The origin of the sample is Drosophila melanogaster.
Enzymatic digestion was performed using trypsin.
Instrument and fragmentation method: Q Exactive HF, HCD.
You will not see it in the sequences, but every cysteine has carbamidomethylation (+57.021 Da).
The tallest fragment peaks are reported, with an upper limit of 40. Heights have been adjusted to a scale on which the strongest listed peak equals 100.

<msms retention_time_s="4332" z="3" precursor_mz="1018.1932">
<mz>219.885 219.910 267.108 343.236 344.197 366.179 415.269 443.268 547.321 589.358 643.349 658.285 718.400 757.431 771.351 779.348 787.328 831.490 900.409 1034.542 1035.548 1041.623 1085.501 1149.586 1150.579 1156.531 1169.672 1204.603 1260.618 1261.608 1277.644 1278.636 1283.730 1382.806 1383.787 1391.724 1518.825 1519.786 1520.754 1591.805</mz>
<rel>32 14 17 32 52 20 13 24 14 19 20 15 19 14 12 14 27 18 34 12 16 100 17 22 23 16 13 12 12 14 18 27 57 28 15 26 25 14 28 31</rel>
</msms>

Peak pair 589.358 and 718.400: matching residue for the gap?
The spacing comes out at 129.042. That corresponds to glutamate (E), residue mass 129.043.

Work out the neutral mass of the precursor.
First m/z − 1.00728, then × 3: 3051.558 Da.

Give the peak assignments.
589.358 y5, 718.400 y6, 831.490 y7, 1041.623 y9, 1169.672 y10, 1283.730 y11, 1382.806 y12, 267.108 b2, 366.179 b3, 658.285 b5, 787.328 b6, 900.409 b7, 1085.501 b9, 1156.531 b10, 779.348 b14^2

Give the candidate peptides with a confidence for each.
EHVYEEIGQAGSQELVNQPILELESLK
Assignment confidence: 0.99

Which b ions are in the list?
b2, b3, b5, b6, b7, b9, b10 and b14.

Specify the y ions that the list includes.
y5, y6, y7, y9, y10, y11 and y12.

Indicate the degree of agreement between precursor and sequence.
Referenced to the computed m/z of 1018.1873, the error is +5.8 ppm.

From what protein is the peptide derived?
Uncharacterized protein, isoform H (CG17926, M9NFP8), residues 730 to 756; the same sequence is also encoded elsewhere (other genes: 3).